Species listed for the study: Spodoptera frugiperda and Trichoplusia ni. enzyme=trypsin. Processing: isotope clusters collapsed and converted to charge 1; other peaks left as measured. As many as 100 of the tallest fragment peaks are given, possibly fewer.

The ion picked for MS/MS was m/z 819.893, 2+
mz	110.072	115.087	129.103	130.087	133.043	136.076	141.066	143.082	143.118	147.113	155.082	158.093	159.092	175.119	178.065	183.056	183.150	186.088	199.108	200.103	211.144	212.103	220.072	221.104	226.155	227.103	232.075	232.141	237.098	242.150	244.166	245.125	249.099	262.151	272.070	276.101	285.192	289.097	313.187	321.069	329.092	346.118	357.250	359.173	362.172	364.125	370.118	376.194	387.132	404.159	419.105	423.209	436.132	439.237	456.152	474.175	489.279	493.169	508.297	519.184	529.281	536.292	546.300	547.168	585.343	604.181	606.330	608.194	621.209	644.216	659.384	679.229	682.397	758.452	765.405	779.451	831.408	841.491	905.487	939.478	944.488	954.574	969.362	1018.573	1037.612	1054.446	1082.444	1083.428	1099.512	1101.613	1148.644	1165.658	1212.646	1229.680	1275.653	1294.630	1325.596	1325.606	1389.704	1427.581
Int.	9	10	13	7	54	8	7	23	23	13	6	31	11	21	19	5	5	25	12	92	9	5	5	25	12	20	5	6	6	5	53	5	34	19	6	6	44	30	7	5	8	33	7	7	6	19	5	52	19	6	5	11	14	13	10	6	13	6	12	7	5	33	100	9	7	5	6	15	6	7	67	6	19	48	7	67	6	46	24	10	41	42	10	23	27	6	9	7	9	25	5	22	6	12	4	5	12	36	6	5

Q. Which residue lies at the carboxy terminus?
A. Arginine (R)

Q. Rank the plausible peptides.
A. NAC[+57.0215]QM[+15.9949]LM[+15.9949]VLGINSR
Match confidence: firm
Close rivals: nothing close

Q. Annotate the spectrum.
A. 546.300 y5, 659.384 y6, 133.043 imm. C(cam), 376.194 y3, 758.452 y7, 841.491 y8-CH4SO, 954.574 y9-CH4SO, 346.118 b3, 158.093 a2, 186.088 b2, 1101.613 y10-CH4SO, 905.487 y8, 1018.573 y9, 175.119 y1, 262.151 y2, 436.132 int C[+57.0215]QM[+15.9949], 489.279 y4, 329.092 b3-NH3, 474.175 b4, 1389.704 y12-CH4SO, 621.209 b5, 604.181 b5-NH3, 245.125 y2-NH3, 1275.653 y11-H2O